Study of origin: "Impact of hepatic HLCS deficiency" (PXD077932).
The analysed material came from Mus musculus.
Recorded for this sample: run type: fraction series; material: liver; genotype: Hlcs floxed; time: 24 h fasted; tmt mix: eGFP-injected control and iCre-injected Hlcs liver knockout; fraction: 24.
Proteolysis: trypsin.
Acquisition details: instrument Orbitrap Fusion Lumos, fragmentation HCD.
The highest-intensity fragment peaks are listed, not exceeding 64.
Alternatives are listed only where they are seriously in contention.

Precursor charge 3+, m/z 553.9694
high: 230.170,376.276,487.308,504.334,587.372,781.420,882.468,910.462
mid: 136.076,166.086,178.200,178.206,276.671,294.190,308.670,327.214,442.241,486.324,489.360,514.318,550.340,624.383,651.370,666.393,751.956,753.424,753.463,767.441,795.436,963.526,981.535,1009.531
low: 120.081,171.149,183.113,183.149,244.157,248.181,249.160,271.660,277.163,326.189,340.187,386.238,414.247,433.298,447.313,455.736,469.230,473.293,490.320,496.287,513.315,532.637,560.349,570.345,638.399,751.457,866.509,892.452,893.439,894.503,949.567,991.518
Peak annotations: 376.276 y1, 504.334 y2, 651.370 y3, 326.189 y3^2, 442.241 b4, 781.420 b7, 910.462 b8, 455.736 b8^2, 1009.531 b9, 486.324 y2-H2O, 487.308 y2-NH3, 244.157 y2-NH3^2, 587.372 y3-CH4SO, 294.190 y3-CH4SO^2, 892.452 b8-H2O, 893.439 b8-NH3, 991.518 b9-H2O, 414.247 a4, 753.424 a7, 882.468 a8, 981.535 a9, 532.637 precursor-CH4SO^3, 327.214 internal GLR, 340.187 internal PLE, 469.230 internal PLEE, 496.287 internal RPLE, 230.170 cleaved tag
Possible identities:
- DGLRPLEEVM(+15.99)QK(+229.16): very high
Modified residues: oxidation on M10 and a TMT 6/10/11-plex tag on K12
Theoretical neutral mass: 1658.8864 Da
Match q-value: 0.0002
Source protein: tRNA-dihydrouridine(20) synthase [NAD(P)+]-like (Dus2, Q9D7B1)
Position in protein: 255-266
Measured neutral mass: 1658.886 Da
Residues the ladder does not order: D1-R4, P5-E7